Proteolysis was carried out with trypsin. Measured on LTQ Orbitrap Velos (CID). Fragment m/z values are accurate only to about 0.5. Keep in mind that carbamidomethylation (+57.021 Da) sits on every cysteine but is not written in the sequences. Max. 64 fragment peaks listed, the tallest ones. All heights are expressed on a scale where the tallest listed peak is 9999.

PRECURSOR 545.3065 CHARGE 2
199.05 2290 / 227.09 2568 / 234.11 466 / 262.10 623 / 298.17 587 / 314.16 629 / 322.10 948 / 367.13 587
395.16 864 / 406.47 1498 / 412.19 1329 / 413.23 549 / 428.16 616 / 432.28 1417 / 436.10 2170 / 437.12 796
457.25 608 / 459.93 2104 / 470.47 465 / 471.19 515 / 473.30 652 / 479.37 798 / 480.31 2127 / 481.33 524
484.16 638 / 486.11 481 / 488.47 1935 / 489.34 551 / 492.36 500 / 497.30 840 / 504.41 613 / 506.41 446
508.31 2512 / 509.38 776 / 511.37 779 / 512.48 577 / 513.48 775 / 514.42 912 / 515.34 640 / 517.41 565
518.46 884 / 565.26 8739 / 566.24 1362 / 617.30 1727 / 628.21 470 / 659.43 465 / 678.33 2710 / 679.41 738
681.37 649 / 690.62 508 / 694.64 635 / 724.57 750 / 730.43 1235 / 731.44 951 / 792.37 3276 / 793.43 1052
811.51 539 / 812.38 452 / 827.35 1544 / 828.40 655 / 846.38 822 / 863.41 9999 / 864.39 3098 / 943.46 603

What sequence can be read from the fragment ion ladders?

In neutral form, the 2+ precursor at m/z 545.3065 has a mass of 1088.598 Da.

y series, read from the C-terminus, beginning at water plus a proton (19.018):
y2 322.10: +303.08 = perhaps F + R, or M(+15.99) + R (order unknown)
y3 436.10: +114.00 = N
y4 565.26: +129.16 = E
y5 678.33: +113.07 = L/I
y6 792.37: +114.04 = N
y7 863.41: +71.04 = A
Delta mass, final y ion to intact peptide (MH+): 226.20 = perhaps E + P, or L/I + L/I (order unknown)

Reading from the N-terminal end, the b series starts at a proton (1.007):
b2 227.09: +226.08 = perhaps E + P, or L/I + L/I (order unknown)
b3 298.17: +71.08 = A
b4 412.19: +114.02 = N

The steps fix [226.08]ANLEN[303.08], where a mass stands for residues that they leave open. Each L may be isoleucine.

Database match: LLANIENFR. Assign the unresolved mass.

Gap 226.08 -> LL (226.168)
Gap 303.08 -> FR (303.170)
The peptide's calculated mass is 1088.598 Da.

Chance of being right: 99%
Peak assignments: 199.05 a2, 227.09 b2, 298.17 b3, 322.10 y2, 395.16 b4-NH3, 412.19 b4, 432.28 y7++, 436.10 y3, 437.12 y3 M+1, 497.30 a5, 508.31 b5-NH3, 509.38 b5-NH3 M+1, 565.26 y4, 566.24 y4 M+1, 678.33 y5, 679.41 y5 M+1, 792.37 y6, 793.43 y6 M+1, 846.38 y7-NH3, 863.41 y7, 864.39 y7 M+1